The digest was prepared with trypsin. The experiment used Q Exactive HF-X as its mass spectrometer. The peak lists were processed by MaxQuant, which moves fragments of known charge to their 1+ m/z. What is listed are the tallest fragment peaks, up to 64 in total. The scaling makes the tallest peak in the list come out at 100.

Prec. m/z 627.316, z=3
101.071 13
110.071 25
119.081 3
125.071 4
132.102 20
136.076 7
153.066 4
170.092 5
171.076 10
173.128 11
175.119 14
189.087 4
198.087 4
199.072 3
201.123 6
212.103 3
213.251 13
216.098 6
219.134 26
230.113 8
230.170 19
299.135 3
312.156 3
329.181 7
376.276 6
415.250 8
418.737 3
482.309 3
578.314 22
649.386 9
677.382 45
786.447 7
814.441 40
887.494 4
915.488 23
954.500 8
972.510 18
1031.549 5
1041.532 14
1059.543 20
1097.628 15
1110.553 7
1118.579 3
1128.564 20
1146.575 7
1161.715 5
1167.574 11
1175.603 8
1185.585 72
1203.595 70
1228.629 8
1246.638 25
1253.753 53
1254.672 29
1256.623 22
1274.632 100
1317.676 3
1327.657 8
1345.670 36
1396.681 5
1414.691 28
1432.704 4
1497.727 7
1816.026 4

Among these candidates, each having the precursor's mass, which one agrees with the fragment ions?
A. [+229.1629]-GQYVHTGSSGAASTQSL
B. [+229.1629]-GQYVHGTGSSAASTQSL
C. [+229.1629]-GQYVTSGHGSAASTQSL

Answer: A
A count of matched b and y ions gives 14 for A, 11 for B and 10 for C.

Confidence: almost certain
Assigned peaks: [(132.10, "y1+"), (219.13, "y2+"), (415.25, "b2+"), (578.31, "b3+"), (677.38, "b4+"), (814.44, "b5+"), (915.49, "b6+"), (972.51, "b7+"), (1059.54, "b8+"), (1146.58, "b9+"), (1203.60, "b10+"), (1274.63, "b11+"), (1345.67, "b12+"), (1432.70, "b13+"), (201.12, "y2-H2O+"), (329.18, "y3-H2O+"), (954.50, "b7-H2O+"), (1041.53, "b8-H2O+"), (1128.56, "b9-H2O+"), (1185.59, "b10-H2O+"), (1256.62, "b11-H2O+"), (1327.66, "b12-H2O+"), (1414.69, "b13-H2O+"), (649.39, "a4+"), (786.45, "a5+"), (887.49, "a6+"), (1031.55, "a8+"), (1118.58, "a9+"), (1175.60, "a10+"), (1246.64, "a11+"), (1317.68, "a12+"), (171.08, "internal ST-H2O"), (189.09, "internal ST"), (198.09, "internal QS-H2O"), (212.10, "internal TQ-H2O"), (216.10, "internal QS"), (230.11, "internal TQ"), (101.07, "immonium Q"), (110.07, "immonium H"), (136.08, "immonium Y"), (230.17, "whole tag")]